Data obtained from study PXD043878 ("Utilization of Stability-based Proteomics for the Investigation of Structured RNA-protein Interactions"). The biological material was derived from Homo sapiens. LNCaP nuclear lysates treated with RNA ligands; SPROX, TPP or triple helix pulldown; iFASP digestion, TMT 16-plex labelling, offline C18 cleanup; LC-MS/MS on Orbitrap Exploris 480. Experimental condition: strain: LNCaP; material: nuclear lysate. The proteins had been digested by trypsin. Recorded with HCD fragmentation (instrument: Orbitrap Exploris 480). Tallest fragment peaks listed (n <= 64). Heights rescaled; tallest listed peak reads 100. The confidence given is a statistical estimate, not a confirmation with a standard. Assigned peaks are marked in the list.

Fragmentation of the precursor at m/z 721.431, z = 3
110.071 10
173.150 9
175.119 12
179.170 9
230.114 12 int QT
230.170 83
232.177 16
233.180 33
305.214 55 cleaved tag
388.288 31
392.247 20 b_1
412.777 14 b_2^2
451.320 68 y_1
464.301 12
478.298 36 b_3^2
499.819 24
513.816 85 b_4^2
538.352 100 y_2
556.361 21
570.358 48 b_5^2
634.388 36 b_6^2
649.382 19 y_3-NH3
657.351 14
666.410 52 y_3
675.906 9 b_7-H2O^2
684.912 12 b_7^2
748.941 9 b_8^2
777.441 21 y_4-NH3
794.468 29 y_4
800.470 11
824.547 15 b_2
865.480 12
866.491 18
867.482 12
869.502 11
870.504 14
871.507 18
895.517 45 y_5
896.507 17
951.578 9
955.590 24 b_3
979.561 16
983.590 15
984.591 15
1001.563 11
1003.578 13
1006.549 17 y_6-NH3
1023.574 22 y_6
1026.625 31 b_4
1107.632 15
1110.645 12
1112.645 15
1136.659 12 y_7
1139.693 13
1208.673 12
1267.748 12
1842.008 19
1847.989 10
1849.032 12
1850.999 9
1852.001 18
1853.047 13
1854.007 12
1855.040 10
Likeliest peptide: (+304.21)-SK(+304.21)MAIQTQQSK(+304.21) (very high, 99%)
Modifications: a TMTpro tag on the N-terminus, a TMTpro tag on K2 and a TMTpro tag on K11
Formula: C75[13C]21H167N19[15N]6O27S
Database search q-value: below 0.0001
Protein: Mitochondrial import receptor subunit TOM40 homolog (TOMM40, O96008)
Position in protein: 174-184
Taxon: Homo sapiens
Neutral mass: 2161.271 Da
Order not fixed by the main ion series: none